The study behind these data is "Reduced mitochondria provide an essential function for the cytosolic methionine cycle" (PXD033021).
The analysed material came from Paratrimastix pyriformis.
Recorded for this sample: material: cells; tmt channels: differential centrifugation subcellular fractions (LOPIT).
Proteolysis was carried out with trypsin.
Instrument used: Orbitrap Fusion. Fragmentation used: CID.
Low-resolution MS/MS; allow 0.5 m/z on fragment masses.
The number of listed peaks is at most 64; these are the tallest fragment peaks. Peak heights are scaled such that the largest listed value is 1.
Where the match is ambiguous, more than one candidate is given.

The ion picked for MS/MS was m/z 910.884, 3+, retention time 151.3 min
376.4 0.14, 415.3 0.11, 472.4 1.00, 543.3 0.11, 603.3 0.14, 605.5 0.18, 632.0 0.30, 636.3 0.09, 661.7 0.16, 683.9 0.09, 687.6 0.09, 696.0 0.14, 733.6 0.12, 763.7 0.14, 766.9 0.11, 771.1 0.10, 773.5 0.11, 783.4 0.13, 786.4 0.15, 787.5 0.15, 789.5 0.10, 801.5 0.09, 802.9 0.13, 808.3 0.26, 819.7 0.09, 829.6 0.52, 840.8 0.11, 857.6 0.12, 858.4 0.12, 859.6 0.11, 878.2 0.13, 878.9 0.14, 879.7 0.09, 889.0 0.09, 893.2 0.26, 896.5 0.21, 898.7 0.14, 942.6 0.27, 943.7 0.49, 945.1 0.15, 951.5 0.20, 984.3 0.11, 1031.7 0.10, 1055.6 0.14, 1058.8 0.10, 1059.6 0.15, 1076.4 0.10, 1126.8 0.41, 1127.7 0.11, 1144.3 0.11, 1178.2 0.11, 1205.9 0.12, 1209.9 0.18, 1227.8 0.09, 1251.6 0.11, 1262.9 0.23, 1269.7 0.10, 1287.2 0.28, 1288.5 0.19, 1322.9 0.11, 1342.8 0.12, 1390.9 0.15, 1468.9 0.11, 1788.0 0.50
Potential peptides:
1) (+229.16)-TLVNGDLLATIQGFDPIK(+229.16)K(+229.16) (very high, 99%)
Elemental formula: C117[13C]12H215N26[15N]3O34
Share of listed intensity explained: 49%
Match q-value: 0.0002
Protein's organism: Paratrimastix pyriformis
Neutral mass: 2729.630 Da
Residues whose order the peaks leave open: T1-L2, N4-D6, P16-I17
Ion assignments:
m/z 472.4: y4(2+)
m/z 1788.0: b15
m/z 943.7: y4
m/z 1126.8: b9
m/z 632.0: y7(2+)
m/z 942.6: b7
m/z 1262.9: y7
m/z 951.5: y13(2+)
m/z 605.5: b10-H2O(2+)
m/z 1390.9: y8
m/z 376.4: y1
m/z 1055.6: b8
m/z 696.0: y8(2+)
m/z 763.7: b13(2+)
m/z 733.6: y2
m/z 1205.9: y6
m/z 543.3: b3
m/z 1144.3: y17(2+)
m/z 1468.9: b12
m/z 1127.7: b9 isotope
m/z 1322.9: b11-H2O
m/z 1178.2: b18(2+)
m/z 1058.8: y5
m/z 1227.8: b10